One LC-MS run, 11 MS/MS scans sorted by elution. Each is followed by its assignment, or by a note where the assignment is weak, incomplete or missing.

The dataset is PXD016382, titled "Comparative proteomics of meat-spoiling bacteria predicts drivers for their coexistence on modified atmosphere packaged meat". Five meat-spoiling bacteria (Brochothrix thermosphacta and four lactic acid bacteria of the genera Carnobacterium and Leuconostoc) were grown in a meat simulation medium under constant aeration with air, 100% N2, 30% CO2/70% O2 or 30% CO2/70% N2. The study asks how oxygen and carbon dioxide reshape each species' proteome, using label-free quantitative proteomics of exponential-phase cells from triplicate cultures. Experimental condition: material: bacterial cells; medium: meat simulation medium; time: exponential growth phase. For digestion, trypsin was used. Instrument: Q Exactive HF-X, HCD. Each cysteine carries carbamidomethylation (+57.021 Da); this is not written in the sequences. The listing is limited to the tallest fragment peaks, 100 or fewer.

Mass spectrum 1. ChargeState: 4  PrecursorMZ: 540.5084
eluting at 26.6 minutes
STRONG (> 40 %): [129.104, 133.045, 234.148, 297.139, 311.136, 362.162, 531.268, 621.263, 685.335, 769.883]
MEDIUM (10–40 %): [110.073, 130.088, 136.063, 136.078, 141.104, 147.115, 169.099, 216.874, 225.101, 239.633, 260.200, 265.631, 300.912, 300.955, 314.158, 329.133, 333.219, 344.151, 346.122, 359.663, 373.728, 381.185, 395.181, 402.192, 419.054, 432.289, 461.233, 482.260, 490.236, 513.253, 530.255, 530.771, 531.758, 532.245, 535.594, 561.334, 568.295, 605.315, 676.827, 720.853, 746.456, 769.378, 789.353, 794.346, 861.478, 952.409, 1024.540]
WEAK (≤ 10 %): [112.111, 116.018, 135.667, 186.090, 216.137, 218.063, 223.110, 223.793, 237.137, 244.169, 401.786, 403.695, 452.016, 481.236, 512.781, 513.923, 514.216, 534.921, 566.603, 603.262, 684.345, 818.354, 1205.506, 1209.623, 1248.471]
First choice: SHHVCPACGQYDGKEVVSK via the M+1 peak
Probability: 99%
Modifications: only the fixed ones
Elemental formula: C90H140N28O30S2
From protein: Large ribosomal subunit protein bL32 (rpmF, A0A2R8A1C0)
Species: Carnobacterium divergens
Order not fixed by the main ion series: S1-H2, G9-Q10, G13-K14
Assignments: {"147.115": "y1", "234.148": "y2", "333.219": "y3", "432.289": "y4", "561.334": "y5", "746.456": "y7", "373.728": "y7^2+", "861.478": "y8", "1024.540": "y9", "512.781": "y9^2+", "1209.623": "y11", "605.315": "y11^2+", "685.335": "y12^2+", "720.853": "y13^2+", "769.378": "y14^2+", "513.253": "y14^3+", "566.603": "y15^3+", "225.101": "b2", "362.162": "b3", "461.233": "b4", "621.263": "b5", "311.136": "b5^2+", "359.663": "b6^2+", "789.353": "b7", "395.181": "b7^2+", "129.104": "y1-H2O", "130.088": "y1-NH3", "216.137": "y2-H2O", "568.295": "y10-NH3^2+", "676.827": "y12-NH3^2+", "344.151": "b3-H2O", "603.262": "b5-H2O", "141.104": "PA-CO internal", "169.099": "PA internal", "186.090": "GQ internal", "218.063": "CG internal", "237.137": "HV internal", "329.133": "CPA internal", "346.122": "CGQ internal", "514.216": "PACGQ internal", "110.073": "imm. H", "133.045": "imm. C(cam)", "136.078": "imm. Y", "769.883": "y14^2+ isotope"}

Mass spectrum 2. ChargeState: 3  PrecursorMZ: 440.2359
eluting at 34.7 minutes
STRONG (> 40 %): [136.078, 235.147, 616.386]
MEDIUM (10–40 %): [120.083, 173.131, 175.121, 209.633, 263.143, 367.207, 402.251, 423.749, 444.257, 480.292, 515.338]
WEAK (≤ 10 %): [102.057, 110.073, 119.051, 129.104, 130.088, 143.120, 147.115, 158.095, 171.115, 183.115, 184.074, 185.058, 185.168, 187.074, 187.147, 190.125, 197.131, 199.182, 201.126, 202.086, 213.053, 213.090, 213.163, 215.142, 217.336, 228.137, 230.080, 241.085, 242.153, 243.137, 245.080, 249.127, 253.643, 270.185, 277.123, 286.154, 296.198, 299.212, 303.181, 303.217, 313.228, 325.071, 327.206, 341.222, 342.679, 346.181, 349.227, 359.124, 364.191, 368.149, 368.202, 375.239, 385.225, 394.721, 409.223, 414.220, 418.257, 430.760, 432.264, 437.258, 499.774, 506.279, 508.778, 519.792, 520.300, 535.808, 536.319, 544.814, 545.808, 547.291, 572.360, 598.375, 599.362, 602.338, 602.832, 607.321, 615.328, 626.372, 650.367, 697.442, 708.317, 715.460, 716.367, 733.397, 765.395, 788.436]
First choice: NDELITVDSRR via the M+1 peak
Probability: 85%
Modifications: none
Elemental formula: C53H92N18O21
From protein: Pyruvate kinase (pyk, A0A2R8A0K1)
Species: Carnobacterium divergens
Order not fixed by the main ion series: N1-D2, T6-D8, S9-R10
Assignments: {"175.121": "y1", "418.257": "y3", "209.633": "y3^2+", "367.207": "y6^2+", "423.749": "y7^2+", "480.292": "y8^2+", "544.814": "y9^2+", "230.080": "b2", "359.124": "b3", "158.095": "y1-NH3", "615.328": "y5-NH3", "535.808": "y9-H2O^2+", "213.053": "b2-NH3", "202.086": "a2", "102.057": "imm. E"}

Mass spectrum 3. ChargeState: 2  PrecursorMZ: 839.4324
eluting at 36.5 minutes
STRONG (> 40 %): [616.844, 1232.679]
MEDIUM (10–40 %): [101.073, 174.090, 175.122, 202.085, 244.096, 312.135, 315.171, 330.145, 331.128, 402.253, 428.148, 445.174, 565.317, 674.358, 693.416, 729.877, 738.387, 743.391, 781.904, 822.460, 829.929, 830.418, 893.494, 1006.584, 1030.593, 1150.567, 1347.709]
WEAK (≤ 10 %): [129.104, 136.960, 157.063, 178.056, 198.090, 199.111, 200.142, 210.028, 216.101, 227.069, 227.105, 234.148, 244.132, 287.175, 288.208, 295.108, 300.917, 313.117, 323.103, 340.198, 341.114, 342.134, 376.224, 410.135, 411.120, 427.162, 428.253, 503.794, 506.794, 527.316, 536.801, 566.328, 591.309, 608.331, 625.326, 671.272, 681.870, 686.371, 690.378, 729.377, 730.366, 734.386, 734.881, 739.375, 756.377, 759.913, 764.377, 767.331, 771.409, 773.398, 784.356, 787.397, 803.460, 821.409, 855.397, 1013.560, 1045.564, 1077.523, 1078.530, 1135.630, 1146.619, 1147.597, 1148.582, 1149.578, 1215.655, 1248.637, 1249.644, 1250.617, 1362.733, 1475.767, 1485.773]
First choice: NSQDPELAEKYNLR via the M+1 peak
Probability: 99%
Modifications: none
Elemental formula: C71H113N21O26
From protein: Peptide deformylase (def, A0AAW8RAZ5)
Species: Carnobacterium divergens
Order not fixed by the main ion series: none
Assignments: {"175.122": "y1", "288.208": "y2", "402.253": "y3", "565.317": "y4", "693.416": "y5", "822.460": "y6", "893.494": "y7", "1006.584": "y8", "503.794": "y8^2+", "1135.630": "y9", "1232.679": "y10", "616.844": "y10^2+", "1347.709": "y11", "674.358": "y11^2+", "1475.767": "y12", "738.387": "y12^2+", "781.904": "y13^2+", "202.085": "b2", "330.145": "b3", "445.174": "b4", "671.272": "b6", "784.356": "b7", "855.397": "b8", "1215.655": "y10-NH3", "608.331": "y10-NH3^2+", "729.377": "y12-H2O^2+", "729.877": "y12-NH3^2+", "773.398": "y13-NH3^2+", "312.135": "b3-H2O", "313.117": "b3-NH3", "427.162": "b4-H2O", "428.148": "b4-NH3", "767.331": "b7-NH3", "174.090": "a2", "829.929": "precursor-H2O^2+", "830.418": "precursor-NH3^2+", "198.090": "SQ-H2O internal", "199.111": "PE-CO internal", "216.101": "SQ internal", "227.105": "PE internal", "244.096": "QD internal", "331.128": "SQD internal", "342.134": "DPE internal", "101.073": "imm. Q"}

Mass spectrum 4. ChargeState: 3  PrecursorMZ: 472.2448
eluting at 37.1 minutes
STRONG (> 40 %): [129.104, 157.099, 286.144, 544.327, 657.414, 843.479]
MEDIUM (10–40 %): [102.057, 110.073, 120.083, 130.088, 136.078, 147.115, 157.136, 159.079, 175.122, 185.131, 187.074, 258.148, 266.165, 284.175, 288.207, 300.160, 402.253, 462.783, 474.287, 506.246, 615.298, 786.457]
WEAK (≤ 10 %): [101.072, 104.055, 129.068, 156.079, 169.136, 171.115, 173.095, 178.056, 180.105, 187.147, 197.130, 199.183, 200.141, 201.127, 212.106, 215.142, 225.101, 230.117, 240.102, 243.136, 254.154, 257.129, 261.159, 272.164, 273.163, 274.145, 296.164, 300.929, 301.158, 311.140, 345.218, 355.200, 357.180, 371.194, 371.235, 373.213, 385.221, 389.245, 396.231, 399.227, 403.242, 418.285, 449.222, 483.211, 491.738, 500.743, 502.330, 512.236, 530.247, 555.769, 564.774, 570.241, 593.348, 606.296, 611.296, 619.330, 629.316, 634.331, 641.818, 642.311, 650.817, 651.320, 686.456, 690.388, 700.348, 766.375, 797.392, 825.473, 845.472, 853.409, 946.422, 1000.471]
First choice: IATGAFSHVMDHK via the M+1 peak
Probability: 99%
Modifications: none
Elemental formula: C62H96N18O18S
Order not fixed by the main ion series: G4-A5, M10-D11
Assignments: {"147.115": "y1", "284.175": "y2", "530.247": "y4", "629.316": "y5", "766.375": "y6", "853.409": "y7", "1000.471": "y8", "500.743": "y8^2+", "564.774": "y10^2+", "615.298": "y11^2+", "650.817": "y12^2+", "185.131": "b2", "129.104": "y1-H2O", "130.088": "y1-NH3", "266.165": "y2-H2O", "512.236": "y4-H2O", "491.738": "y8-H2O^2+", "555.769": "y10-H2O^2+", "606.296": "y11-H2O^2+", "641.818": "y12-H2O^2+", "396.231": "b5-H2O", "157.136": "a2", "212.106": "ATG-H2O internal", "230.117": "ATG internal", "483.211": "HVMD internal", "104.055": "imm. M", "110.073": "imm. H", "120.083": "imm. F", "651.320": "y12^2+ isotope"}

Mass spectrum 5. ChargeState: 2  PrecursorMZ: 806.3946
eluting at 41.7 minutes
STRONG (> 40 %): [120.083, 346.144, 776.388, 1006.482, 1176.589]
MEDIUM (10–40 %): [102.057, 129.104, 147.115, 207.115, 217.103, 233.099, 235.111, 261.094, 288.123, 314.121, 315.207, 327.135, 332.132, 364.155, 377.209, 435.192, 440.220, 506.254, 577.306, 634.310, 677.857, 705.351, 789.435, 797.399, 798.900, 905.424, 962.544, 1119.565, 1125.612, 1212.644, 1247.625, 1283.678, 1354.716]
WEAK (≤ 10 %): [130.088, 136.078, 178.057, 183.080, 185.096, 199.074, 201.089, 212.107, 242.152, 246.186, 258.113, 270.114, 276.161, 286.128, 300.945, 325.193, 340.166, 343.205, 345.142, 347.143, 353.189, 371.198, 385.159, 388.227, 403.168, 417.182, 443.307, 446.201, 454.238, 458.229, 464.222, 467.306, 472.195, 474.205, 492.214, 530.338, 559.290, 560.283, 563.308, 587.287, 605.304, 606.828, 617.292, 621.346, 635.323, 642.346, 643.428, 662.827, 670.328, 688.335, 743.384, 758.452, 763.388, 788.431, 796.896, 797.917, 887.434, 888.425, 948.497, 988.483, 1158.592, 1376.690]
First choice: FSEAGLTEAAQETEK via the M+1 peak
Probability: 99%
Modifications: none
Elemental formula: C68H107N17O28
Order not fixed by the main ion series: F1-S2
Assignments: {"147.115": "y1", "276.161": "y2", "377.209": "y3", "506.254": "y4", "634.310": "y5", "705.351": "y6", "776.388": "y7", "905.424": "y8", "1006.482": "y9", "1119.565": "y10", "560.283": "y10^2+", "1176.589": "y11", "1247.625": "y12", "235.111": "b2", "364.155": "b3", "435.192": "b4", "492.214": "b5", "605.304": "b6", "129.104": "y1-H2O", "130.088": "y1-NH3", "617.292": "y5-NH3", "217.103": "b2-H2O", "346.144": "b3-H2O", "417.182": "b4-H2O", "474.205": "b5-H2O", "587.287": "b6-H2O", "688.335": "b7-H2O", "888.425": "b9-H2O", "207.115": "a2", "464.222": "a5", "577.306": "a6", "183.080": "EA-H2O internal", "201.089": "EA internal", "242.152": "AGL internal", "258.113": "QE internal", "270.114": "SEA-H2O internal", "288.123": "SEA internal", "345.142": "SEAG internal", "371.198": "EAGL internal", "102.057": "imm. E", "120.083": "imm. F"}

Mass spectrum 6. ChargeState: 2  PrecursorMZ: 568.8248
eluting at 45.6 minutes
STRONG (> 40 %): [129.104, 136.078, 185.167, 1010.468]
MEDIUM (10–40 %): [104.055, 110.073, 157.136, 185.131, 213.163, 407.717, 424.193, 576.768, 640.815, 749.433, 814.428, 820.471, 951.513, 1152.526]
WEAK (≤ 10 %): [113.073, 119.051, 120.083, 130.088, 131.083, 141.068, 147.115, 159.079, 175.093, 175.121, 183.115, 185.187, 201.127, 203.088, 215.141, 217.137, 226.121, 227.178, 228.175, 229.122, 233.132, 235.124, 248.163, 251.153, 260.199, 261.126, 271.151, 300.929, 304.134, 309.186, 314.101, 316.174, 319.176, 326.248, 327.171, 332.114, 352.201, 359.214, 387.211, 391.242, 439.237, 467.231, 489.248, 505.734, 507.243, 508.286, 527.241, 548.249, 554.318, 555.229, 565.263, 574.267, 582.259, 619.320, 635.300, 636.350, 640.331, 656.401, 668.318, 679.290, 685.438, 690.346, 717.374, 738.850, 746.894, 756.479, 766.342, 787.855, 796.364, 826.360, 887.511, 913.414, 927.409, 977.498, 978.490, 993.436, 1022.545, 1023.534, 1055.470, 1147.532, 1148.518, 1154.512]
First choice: LAMALQM(+15.99)ITK via the M+1 peak
Probability: 90%
Modifications: oxidation on M7
Elemental formula: C49H90N12O14S2
Order not fixed by the main ion series: M7-I8
Assignments: {"147.115": "y1", "248.163": "y2", "508.286": "y4", "636.350": "y5", "749.433": "y6", "820.471": "y7", "951.513": "y8", "1022.545": "y9", "185.131": "b2", "316.174": "b3", "387.211": "b4", "129.104": "y1-H2O", "130.088": "y1-NH3", "619.320": "y5-NH3", "685.438": "y6-CH4SO", "887.511": "y8-CH4SO", "157.136": "a2", "359.214": "a4", "104.055": "imm. M"}

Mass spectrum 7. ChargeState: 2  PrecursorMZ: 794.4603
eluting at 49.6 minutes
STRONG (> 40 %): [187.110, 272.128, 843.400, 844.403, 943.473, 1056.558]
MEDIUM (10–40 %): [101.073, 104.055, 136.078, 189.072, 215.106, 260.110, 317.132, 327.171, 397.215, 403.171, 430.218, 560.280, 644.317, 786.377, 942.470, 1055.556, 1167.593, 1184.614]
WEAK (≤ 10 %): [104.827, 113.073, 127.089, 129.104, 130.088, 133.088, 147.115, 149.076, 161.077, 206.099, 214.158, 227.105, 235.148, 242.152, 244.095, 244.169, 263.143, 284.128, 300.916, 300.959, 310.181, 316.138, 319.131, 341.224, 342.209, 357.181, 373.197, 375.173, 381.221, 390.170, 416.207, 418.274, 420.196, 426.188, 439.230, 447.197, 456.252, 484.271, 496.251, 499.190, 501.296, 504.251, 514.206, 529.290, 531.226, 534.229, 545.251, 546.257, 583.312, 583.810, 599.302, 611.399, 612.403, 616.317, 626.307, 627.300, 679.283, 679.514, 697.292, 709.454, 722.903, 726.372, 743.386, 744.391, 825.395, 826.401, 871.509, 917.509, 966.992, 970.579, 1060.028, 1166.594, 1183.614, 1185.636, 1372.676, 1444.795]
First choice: no peptide assigned

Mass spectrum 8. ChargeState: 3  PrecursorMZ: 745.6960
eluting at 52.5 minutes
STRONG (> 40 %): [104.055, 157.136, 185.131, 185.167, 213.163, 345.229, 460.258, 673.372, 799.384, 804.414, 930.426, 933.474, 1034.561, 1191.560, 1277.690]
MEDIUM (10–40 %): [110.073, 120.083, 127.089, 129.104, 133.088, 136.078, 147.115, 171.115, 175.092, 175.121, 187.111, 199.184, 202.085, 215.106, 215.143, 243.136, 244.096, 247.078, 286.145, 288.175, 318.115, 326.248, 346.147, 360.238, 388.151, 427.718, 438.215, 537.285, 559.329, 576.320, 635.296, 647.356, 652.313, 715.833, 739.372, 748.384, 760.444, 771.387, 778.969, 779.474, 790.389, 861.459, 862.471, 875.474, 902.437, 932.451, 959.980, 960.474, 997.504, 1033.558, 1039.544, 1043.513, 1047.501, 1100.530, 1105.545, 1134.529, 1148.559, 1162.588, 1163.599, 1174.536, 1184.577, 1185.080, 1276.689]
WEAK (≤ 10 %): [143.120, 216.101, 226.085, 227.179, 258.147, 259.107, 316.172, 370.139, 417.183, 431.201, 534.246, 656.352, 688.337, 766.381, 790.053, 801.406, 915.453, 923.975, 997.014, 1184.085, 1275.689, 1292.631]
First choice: SNVHVDFMIGSNEMNVDGIR via the M+1 peak
Probability: 99%
Modifications: none
Elemental formula: C93H148N28O32S2
Order not fixed by the main ion series: S1-N2, V3-H4, N12-E13, G18-I19
Assignments: {"175.121": "y1", "345.229": "y3", "460.258": "y4", "559.329": "y5", "673.372": "y6", "804.414": "y7", "1047.501": "y9", "1134.529": "y10", "1191.560": "y11", "202.085": "b2", "438.215": "b4", "537.285": "b5", "652.313": "b6", "799.384": "b7", "930.426": "b8", "1043.513": "b9", "1100.530": "b10", "715.833": "b13^2+", "915.453": "y8-H2O", "1174.536": "y11-NH3", "771.387": "a7", "902.437": "a8", "258.147": "IGS internal", "259.107": "GSN internal", "286.145": "DGI internal", "388.151": "GSNE internal", "104.055": "imm. M", "110.073": "imm. H", "120.083": "imm. F"}

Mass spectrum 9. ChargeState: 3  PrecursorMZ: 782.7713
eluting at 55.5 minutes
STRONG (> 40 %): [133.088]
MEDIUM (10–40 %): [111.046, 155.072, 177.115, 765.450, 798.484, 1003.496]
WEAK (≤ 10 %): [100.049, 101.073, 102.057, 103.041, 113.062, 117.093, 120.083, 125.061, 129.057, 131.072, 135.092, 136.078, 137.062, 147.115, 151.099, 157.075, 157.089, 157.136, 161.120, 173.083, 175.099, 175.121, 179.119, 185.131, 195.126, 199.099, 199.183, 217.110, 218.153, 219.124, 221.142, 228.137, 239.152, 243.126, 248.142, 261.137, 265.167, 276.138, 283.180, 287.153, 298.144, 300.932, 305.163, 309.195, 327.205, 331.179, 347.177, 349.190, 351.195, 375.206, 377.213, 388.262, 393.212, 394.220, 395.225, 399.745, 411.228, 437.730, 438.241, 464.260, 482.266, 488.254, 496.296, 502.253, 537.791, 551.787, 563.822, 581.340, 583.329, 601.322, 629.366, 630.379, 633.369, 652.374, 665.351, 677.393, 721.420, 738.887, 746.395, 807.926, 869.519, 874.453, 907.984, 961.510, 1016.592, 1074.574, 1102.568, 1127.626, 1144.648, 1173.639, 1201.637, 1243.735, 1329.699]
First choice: RPEISYQEVVQFAPAEIAVAK via the M+1 peak
Probability: 99%
Modifications: none
Elemental formula: C107H169N27O32
From protein: tRNA uridine 5-carboxymethylaminomethyl modification enzyme MnmG (mnmG, A0AAW8RDJ3)
Species: Carnobacterium divergens
Order not fixed by the main ion series: R1-I4, P14-I17, A18-V19
Assignments: {"147.115": "y1", "218.153": "y2", "388.262": "y4", "798.484": "y8", "399.745": "y8^2+", "869.519": "y9", "1016.592": "y10", "1144.648": "y11", "496.296": "b4", "583.329": "b5", "746.395": "b6", "874.453": "b7", "437.730": "b7^2+", "1003.496": "b8", "502.253": "b8^2+", "1102.568": "b9", "551.787": "b9^2+", "1201.637": "b10", "601.322": "b10^2+", "1329.699": "b11", "665.351": "b11^2+", "738.887": "b12^2+", "1127.626": "y11-NH3", "563.822": "y11-H2O^2+", "1074.574": "a9", "1173.639": "a10", "298.144": "PAE internal", "327.205": "VVQ internal", "347.177": "QFA internal", "375.206": "VQF internal", "411.228": "PAEI internal", "482.266": "PAEIA internal", "581.340": "PAEIAV internal", "101.073": "imm. Q", "102.057": "imm. E", "120.083": "imm. F", "136.078": "imm. Y"}

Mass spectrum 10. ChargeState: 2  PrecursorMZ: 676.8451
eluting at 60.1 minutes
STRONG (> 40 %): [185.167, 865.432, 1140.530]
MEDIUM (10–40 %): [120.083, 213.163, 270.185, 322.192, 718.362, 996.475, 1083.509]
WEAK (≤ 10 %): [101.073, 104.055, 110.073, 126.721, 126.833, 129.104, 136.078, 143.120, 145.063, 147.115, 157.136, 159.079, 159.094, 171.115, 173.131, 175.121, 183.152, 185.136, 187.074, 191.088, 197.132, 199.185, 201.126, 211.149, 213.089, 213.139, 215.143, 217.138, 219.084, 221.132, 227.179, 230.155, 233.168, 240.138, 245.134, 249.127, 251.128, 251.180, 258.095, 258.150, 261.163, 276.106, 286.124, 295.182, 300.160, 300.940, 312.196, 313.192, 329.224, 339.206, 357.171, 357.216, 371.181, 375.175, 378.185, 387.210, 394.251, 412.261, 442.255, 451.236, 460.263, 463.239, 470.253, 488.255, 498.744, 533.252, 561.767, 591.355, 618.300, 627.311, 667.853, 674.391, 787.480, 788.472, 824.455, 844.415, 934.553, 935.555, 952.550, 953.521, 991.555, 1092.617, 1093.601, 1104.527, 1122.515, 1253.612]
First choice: VLGSMFD(-18.01)GIEFR
Probability: 85%
Modifications: dehydration on D7
Elemental formula: C62H93N15O17S
Order not fixed by the main ion series: D7-I9
Assignments: {"175.121": "y1", "322.192": "y2", "451.236": "y3", "718.362": "y6", "865.432": "y7", "996.475": "y8", "498.744": "y8^2+", "1083.509": "y9", "1140.530": "y10", "1253.612": "y11", "627.311": "y11^2+", "213.163": "b2", "270.185": "b3", "357.216": "b4", "533.252": "y9-H2O^2+", "1122.515": "y10-H2O", "561.767": "y10-H2O^2+", "618.300": "y11-H2O^2+", "339.206": "b4-H2O", "470.253": "b5-H2O", "185.167": "a2", "329.224": "a4", "143.120": "LG-CO internal", "145.063": "GS internal", "171.115": "LG internal", "191.088": "SM-CO internal", "219.084": "SM internal", "240.138": "LGS-H2O internal", "258.095": "GSM-H2O internal", "258.150": "LGS internal", "276.106": "GSM internal", "300.160": "GIE internal", "104.055": "imm. M", "120.083": "imm. F"}

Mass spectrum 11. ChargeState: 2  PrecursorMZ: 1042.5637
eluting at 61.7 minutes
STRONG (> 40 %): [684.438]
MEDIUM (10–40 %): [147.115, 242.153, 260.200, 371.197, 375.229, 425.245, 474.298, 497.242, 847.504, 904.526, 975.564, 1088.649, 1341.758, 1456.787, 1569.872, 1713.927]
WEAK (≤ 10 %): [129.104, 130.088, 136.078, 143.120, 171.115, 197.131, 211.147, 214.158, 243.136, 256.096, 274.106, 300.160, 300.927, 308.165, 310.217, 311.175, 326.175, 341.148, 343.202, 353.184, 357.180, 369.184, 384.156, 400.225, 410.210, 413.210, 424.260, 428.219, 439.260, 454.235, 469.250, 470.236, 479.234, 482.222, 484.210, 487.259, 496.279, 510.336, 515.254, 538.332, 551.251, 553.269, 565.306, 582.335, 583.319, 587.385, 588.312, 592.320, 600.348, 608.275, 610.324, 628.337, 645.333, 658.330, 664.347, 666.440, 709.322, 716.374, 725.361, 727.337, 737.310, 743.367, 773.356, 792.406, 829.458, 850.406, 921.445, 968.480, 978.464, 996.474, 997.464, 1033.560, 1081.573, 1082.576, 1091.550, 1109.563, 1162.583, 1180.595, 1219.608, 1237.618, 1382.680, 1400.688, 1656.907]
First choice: AGLEGSLDN(-17.03)GVLAGYPLVDIK
Probability: 70%
Assignments: {"147.115": "y1", "260.200": "y2", "375.229": "y3", "474.298": "y4", "587.385": "y5", "684.438": "y6", "847.504": "y7", "904.526": "y8", "975.564": "y9", "1088.649": "y10", "1341.758": "y13", "1456.787": "y14", "1569.872": "y15", "1656.907": "y16", "1713.927": "y17", "242.153": "b3", "371.197": "b4", "428.219": "b5", "515.254": "b6", "628.337": "b7", "743.367": "b8", "996.474": "b11", "1109.563": "b12", "1180.595": "b13", "1237.618": "b14", "1400.688": "b15", "129.104": "y1-H2O", "130.088": "y1-NH3", "353.184": "b4-H2O", "410.210": "b5-H2O", "497.242": "b6-H2O", "610.324": "b7-H2O", "725.361": "b8-H2O", "978.464": "b11-H2O", "1091.550": "b12-H2O", "1162.583": "b13-H2O", "1219.608": "b14-H2O", "1382.680": "b15-H2O", "214.158": "a3", "343.202": "a4", "400.225": "a5", "487.259": "a6", "968.480": "a11", "1081.573": "a12", "1033.560": "precursor-H2O^2+", "143.120": "GL-CO internal", "171.115": "GL internal", "211.147": "PL internal", "243.136": "LE internal", "256.096": "EGS-H2O internal", "274.106": "EGS internal", "300.160": "GLE internal", "310.217": "PLV internal", "357.180": "GLEG internal", "425.245": "PLVD internal", "538.332": "PLVDI internal", "136.078": "imm. Y", "1082.576": "a12 isotope"}